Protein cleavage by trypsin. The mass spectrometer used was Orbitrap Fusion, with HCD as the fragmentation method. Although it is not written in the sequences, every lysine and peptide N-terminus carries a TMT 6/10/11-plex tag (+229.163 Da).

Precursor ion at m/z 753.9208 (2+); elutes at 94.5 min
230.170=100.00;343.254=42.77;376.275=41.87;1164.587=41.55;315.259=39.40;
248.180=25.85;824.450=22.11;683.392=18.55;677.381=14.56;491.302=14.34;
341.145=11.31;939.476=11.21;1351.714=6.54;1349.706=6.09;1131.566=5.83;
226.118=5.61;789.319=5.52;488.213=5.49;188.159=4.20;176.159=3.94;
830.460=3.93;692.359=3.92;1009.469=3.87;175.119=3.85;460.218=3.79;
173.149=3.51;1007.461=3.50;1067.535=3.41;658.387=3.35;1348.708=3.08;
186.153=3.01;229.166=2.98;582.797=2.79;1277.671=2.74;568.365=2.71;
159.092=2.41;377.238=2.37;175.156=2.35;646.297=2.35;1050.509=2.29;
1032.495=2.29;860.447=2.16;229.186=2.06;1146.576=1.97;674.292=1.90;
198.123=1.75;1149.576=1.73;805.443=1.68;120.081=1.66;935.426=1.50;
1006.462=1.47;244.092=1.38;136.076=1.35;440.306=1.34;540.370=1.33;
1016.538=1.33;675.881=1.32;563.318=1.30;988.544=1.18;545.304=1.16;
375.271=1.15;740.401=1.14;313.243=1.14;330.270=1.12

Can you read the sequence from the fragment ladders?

The 2+ precursor ion, m/z 753.9208, has neutral mass 1505.827 Da.

The y ladder begins at 19.018 (water plus a proton) and is read from the C-terminus:
y1 376.275: +357.257 = K(+229.16)
y2 491.302: +115.027 = D
y3 677.381: +186.079 = W
y4 824.450: +147.069 = F
y5 939.476: +115.026 = D
y6 1067.535: +128.059 = Q
y7 1164.587: +97.052 = P
Difference between MH+ and the last y ion: 342.25 = L/I with the terminal +229.16

Series: b; read from: N-terminus; start: a proton (1.007):
b1 343.254: +342.247 = L/I with the terminal +229.16
b2 440.306: +97.052 = P
b3 568.365: +128.059 = Q
b4 683.392: +115.027 = D
b5 830.460: +147.068 = F
b6 1016.538: +186.078 = W
b7 1131.566: +115.028 = D
Mass difference, last b ion to MH+ minus H2O: 357.26 = K(+229.16)

The peptide comes out as LPQDFWDK, calculated mass 1505.828 Da. Telling L from I takes more than these masses.

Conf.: confident, 99%
Matched peaks: 120.081 -> immonium F, 159.092 -> immonium W, 198.123 -> internal PQ-CO, 226.118 -> internal PQ, 230.170 -> tag ion, 244.092 -> internal QD, 315.259 -> a(1), 341.145 -> internal PQD, 343.254 -> b(1), 376.275 -> y(1), 440.306 -> b(2), 488.213 -> internal PQDF, 491.302 -> y(2), 540.370 -> a(3), 568.365 -> b(3), 582.797 -> y(7)^2, 674.292 -> internal PQDFW, 677.381 -> y(3), 683.392 -> b(4), 789.319 -> internal PQDFWD, 824.450 -> y(4), 830.460 -> b(5), 939.476 -> y(5), 988.544 -> a(6), 1016.538 -> b(6), 1050.509 -> y(6)-NH3, 1067.535 -> y(6), 1131.566 -> b(7), 1146.576 -> y(7)-H2O, 1164.587 -> y(7)